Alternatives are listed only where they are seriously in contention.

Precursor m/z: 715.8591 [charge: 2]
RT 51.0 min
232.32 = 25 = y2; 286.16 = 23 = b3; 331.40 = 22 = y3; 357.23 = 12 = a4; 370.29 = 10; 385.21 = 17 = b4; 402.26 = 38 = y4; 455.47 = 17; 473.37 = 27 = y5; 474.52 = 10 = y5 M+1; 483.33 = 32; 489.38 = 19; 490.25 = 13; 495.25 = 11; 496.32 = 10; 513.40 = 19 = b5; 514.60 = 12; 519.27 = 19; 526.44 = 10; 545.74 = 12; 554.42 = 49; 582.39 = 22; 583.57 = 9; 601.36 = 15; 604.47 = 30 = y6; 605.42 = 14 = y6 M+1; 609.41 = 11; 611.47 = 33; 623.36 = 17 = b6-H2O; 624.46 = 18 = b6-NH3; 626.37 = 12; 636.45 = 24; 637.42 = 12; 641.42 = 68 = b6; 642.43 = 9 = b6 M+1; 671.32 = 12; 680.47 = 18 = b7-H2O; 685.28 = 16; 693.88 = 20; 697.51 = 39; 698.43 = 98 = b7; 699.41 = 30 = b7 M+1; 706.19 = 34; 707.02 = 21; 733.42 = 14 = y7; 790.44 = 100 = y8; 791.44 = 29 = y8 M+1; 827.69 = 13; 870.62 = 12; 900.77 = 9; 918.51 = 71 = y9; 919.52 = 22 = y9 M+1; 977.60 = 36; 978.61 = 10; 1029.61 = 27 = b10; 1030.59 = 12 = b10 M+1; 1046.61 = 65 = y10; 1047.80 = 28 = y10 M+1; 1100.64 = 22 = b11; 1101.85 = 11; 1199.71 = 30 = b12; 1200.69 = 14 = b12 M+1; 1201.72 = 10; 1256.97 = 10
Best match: VGEVQQGEMAAVGR - almost certain
Modifications: none
Molecular formula: C58H99N19O21S
Calculated mass: 1429.6984 Da
Mass error: +3.7 ppm
Intensity explained: 61%
Backbone bonds with an ion: 10 of 13
From protein: Patatin-like phospholipase family protein (MXAN_1269, Q1DCU7)
Location: 449-462
Measured neutral mass: 1429.704 Da
Stretches of unproven order: V1-E3, G13-R14

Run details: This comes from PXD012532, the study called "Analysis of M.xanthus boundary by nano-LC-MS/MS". Species of origin: Myxococcus xanthus DK 1622. The protease here was trypsin. Fragment spectra were generated by CID and measured on LTQ Orbitrap Velos. Fragment tolerance: 0.5 m/z.